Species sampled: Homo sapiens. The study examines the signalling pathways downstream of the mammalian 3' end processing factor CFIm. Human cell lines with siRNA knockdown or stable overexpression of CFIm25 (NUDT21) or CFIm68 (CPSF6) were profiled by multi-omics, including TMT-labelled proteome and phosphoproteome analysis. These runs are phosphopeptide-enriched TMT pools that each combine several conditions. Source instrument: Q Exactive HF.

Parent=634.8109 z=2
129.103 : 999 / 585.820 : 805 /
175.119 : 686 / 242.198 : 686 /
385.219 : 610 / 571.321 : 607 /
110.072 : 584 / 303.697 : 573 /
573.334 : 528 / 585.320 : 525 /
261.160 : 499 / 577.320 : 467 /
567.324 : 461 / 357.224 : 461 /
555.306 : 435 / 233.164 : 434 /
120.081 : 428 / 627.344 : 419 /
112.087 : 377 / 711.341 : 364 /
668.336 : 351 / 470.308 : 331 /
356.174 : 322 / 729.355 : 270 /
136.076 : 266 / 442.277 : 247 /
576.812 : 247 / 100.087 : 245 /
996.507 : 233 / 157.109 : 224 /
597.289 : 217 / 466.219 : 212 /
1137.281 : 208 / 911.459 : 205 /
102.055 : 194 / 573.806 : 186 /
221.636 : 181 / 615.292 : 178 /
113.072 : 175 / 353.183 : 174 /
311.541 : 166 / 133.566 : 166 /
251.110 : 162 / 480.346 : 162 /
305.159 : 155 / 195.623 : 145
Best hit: none found
Measured neutral mass: 1267.607 Da